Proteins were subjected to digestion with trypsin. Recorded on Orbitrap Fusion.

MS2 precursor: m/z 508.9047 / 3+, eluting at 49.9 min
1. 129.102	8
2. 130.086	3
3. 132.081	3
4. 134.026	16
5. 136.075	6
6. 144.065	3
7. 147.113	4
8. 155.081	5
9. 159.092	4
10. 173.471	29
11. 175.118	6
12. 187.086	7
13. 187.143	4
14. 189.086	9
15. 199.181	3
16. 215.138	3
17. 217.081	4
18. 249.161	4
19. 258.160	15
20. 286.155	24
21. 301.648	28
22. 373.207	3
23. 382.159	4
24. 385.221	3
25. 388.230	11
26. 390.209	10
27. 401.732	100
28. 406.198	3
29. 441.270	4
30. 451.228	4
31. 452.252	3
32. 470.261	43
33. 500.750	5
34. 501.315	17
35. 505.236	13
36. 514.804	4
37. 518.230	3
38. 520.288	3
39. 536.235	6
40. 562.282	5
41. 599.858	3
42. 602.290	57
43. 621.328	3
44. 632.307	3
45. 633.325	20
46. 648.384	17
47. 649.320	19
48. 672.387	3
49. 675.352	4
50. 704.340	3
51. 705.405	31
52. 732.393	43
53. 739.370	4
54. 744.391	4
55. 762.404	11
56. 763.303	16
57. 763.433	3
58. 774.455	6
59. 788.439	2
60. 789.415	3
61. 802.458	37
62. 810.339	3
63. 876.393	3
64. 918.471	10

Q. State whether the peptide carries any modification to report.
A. Yes. Present: carboxymethylation on C7.

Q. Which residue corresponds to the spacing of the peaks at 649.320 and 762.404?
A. Observed difference: 113.084. Matching residue: leucine or isoleucine (L/I). Residue mass: 113.084.

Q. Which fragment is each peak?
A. y1 +R (175.118), y3 +NT (390.209), y4 +D (505.236), y5 +P (602.290), y5²⁺ (301.648), y6 +C(+58.01) (763.303), y6²⁺ (382.159), y7 +L (876.393), b4 (536.235), b5 +L (649.320), b6 +L (762.404), y2-H2O (258.160), b6-H2O (744.391), a5 (621.328), internal YEL (406.198), immonium Y (136.075)

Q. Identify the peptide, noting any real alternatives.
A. DKYELLC(+58.01)PDNTR
Probability: 0.99
Looks chimeric with: DTPGFIVNR, 2+, precursor 509.77. Ions: b2 (217.081), y3 (388.230), y4 (501.315), y5 (648.384), y6 (705.405), y7 (802.458)